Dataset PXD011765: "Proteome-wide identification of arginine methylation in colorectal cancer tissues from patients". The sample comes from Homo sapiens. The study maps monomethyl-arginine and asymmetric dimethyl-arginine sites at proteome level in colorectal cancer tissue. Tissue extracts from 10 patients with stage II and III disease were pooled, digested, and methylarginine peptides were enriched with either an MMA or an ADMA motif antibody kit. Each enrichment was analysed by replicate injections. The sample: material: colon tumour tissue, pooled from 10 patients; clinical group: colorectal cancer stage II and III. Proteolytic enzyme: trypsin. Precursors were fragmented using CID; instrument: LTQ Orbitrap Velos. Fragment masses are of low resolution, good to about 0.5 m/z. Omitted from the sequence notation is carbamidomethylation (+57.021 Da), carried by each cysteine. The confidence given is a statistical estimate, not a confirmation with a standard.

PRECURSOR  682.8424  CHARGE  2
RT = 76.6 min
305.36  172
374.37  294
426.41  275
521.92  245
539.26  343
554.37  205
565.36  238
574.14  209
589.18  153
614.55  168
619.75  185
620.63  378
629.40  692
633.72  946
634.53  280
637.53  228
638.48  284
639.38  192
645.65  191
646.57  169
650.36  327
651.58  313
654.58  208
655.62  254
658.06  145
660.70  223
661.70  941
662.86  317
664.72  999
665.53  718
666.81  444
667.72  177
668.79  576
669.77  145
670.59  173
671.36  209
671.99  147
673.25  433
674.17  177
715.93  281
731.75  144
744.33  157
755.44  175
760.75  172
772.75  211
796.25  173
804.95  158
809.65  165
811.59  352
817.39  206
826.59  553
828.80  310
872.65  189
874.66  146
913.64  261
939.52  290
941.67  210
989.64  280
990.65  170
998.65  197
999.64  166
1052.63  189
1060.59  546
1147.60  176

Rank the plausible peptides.
AAGLLGANSASFSQA (99%)

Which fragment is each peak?
305.36: y(3), 539.26: y(5), 811.59: y(8), 939.52: y(10), 1052.63: y(11), 426.41: b(5), 554.37: b(7), 755.44: b(9), 826.59: b(10), 913.64: b(11), 1060.59: b(12), 1147.60: b(13)

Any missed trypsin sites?
Zero.

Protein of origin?
Decreased expression in renal and prostate cancer protein (DERPC, P0CG12), residues 281 to 295.